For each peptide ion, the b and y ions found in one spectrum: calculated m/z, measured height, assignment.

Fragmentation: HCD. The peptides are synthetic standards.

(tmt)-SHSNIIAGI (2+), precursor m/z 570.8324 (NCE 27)
(132.102 3) "y1";(189.123 5) "y2";(260.160 6) "y3";(328.172 27) "b4 2+";(373.245 4) "y4";(384.714 100) "b5 2+";(441.256 44) "b6 2+";(454.261 1) "b2";
(476.774 38) "b7 2+";(505.285 17) "b8 2+";(655.336 3) "b4";(768.420 9) "b5";(881.504 7) "b6";(952.541 1) "b7"

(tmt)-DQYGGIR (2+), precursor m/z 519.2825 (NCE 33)
(175.119 100) "y1";(288.203 1) "y2";(345.197 57) "b1";(402.246 8) "y4";(473.256 19) "b2";(565.309 12) "y5";(636.319 15) "b3";(693.368 53) "y6";
(750.362 75) "b5";(863.446 37) "b6"

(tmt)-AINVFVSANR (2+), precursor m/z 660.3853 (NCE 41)
(175.119 60) "y1";(289.162 4) "y2";(301.207 82) "b1";(360.199 9) "y3";(414.291 29) "b2";(447.231 16) "y4";(528.334 91) "b3";(546.299 12) "y5";
(627.403 100) "b4";(693.368 23) "y6";(774.471 67) "b5";(792.436 13) "y7";(906.479 34) "y8";(960.572 11) "b7";(1019.563 25) "y9"

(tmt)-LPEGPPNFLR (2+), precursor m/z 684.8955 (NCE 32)
(175.119 11) "y1";(343.254 67) "b1";(435.271 1) "y3";(440.307 1) "b2";(513.772 5) "y9 2+";(569.350 11) "b3";(626.371 11) "b4";(646.367 1) "y5";
(723.424 2) "b5";(743.420 5) "y6";(800.441 25) "y7";(929.484 4) "y8";(934.520 6) "b7";(1026.537 100) "y9";(1081.588 4) "b8";(1194.672 5) "b9"

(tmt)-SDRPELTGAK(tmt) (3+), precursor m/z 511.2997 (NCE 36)
(294.669 52) "b3 2+";(317.202 5) "b1";(376.276 54) "y1";(407.716 55) "b5 2+";(432.229 37) "b2";(447.313 28) "y2";(464.258 5) "b6 2+";(504.334 100) "y3";
(514.782 5) "b7 2+";(550.835 41) "y8 2+";(578.812 4) "b9 2+";(588.330 25) "b3";(605.382 83) "y4";(608.348 6) "y9 2+";(718.466 34) "y5";(847.509 7) "y6";
(944.561 29) "y7"

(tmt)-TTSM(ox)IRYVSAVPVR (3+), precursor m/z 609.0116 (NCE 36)
(175.119 100) "y1";(331.218 8) "b1";(371.240 16) "y3";(432.266 4) "b2";(468.263 4) "b6 2+";(470.309 4) "y4";(519.298 8) "b3";(541.346 12) "y5";
(580.351 8) "y10 2+";(599.329 4) "b8 2+";(628.378 40) "y6";(642.845 4) "b9 2+";(666.333 12) "b4";(678.363 28) "b10 2+";(727.446 16) "y7";(727.897 24) "b11 2+";
(776.424 4) "b12 2+";(825.958 4) "b13 2+";(890.509 20) "y8"

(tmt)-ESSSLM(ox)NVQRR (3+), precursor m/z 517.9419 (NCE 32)
(175.119 44) "y1";(533.277 11) "b3";(620.309 100) "b4";(689.353 22) "b10 2+";(733.393 56) "b5"

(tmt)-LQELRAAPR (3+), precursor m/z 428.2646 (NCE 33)
(175.119 7) "y1";(272.172 5) "y2";(285.677 2) "y5 2+";(342.219 100) "y6 2+";(343.209 7) "y3";(343.254 7) "b1";(406.741 1) "y7 2+";(414.246 22) "y4";
(435.274 8) "b5 2+";(471.313 14) "b2";(506.311 17) "b7 2+";(600.355 28) "b3";(713.440 2) "b4"

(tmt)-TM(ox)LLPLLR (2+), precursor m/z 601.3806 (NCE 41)
(175.119 100) "y1";(288.203 8) "y2";(331.218 22) "b1";(478.253 15) "b2";(498.340 30) "y4";(591.337 27) "b3";(611.424 10) "y5";(704.421 25) "b4";
(724.508 18) "y6";(914.558 5) "b6"

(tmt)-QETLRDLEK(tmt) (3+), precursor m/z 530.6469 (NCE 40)
(253.163 13) "y2 2+";(309.705 2) "y3 2+";(358.229 47) "b1";(376.276 92) "y1";(429.256 24) "b5 2+";(445.269 5) "y5 2+";(486.769 53) "b6 2+";(487.271 100) "b2";
(501.811 8) "y6 2+";(505.318 90) "y2";(543.311 10) "b7 2+";(552.335 34) "y7 2+";(588.319 87) "b3";(607.833 24) "b8 2+";(618.402 61) "y3";(701.403 39) "b4";
(733.429 65) "y4";(972.531 5) "b6";(1214.658 3) "b8";(1232.705 5) "y8"

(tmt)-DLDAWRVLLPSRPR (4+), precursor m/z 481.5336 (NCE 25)
(306.682 3) "y5 2+";(345.197 3) "b1";(419.767 2) "y7 2+";(450.942 100) "y11 3+";(469.301 6) "y8 2+";(493.766 3) "b6 2+";(526.979 6) "y13 3+";(543.301 3) "b7 2+";
(551.321 2) "b12 3+";(573.308 43) "b3";(583.672 2) "b13 3+";(599.843 8) "b8 2+";(612.358 2) "y5";(644.345 5) "b4";(656.385 6) "b9 2+"

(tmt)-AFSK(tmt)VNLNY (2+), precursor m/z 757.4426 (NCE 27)
(296.124 5) "y2";(301.207 15) "b1";(446.786 5) "b4 2+";(448.276 6) "b2";(496.321 16) "b5 2+";(535.308 3) "b3";(553.342 36) "b6 2+";(609.884 64) "b7 2+";
(666.906 100) "b8 2+";(892.566 6) "b4";(979.577 5) "y6";(991.634 5) "b5";(1066.609 13) "y7";(1105.677 5) "b6";(1213.678 19) "y8";(1218.761 5) "b7"